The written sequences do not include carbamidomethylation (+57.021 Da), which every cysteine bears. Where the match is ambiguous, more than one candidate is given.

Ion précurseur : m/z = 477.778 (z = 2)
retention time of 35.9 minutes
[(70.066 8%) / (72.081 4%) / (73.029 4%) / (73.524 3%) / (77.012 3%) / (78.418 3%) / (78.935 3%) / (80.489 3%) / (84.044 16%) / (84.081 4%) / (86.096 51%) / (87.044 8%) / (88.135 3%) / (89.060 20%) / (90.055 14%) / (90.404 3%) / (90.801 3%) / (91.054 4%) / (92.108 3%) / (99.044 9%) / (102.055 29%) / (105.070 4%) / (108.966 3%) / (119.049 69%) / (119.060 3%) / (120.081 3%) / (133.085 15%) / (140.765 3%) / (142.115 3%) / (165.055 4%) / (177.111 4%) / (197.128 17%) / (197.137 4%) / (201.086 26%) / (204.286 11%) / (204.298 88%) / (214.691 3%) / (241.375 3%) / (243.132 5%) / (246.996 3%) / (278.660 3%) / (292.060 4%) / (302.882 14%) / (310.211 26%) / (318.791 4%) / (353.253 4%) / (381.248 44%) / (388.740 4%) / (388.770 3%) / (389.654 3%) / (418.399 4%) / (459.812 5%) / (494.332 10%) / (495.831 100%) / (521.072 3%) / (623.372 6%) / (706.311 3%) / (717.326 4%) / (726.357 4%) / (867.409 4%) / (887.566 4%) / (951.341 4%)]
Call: [Delta:H(2)C(2)]-LGLALELEA
How sure: 0.90
PTMs: an acetaldehyde adduct on the N-terminus
Matched intensity: 33%
Bond coverage: 6 of 8
Measured neutral mass: 953.541 Da
Labelled peaks:
m/z 90.055: y1
m/z 197.128: b2
m/z 310.211: b3
m/z 381.248: b4
m/z 494.332: b5
m/z 623.372: b6
m/z 201.086: y2-H2O
m/z 353.253: a4
m/z 84.044: E-H2O immonium
m/z 86.096: L/I immonium
m/z 102.055: E immonium

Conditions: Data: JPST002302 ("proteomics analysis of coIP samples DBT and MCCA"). Species of origin: Mus musculus. The protein sample was treated with trypsin for digestion. Acquisition: HCD on Q Exactive.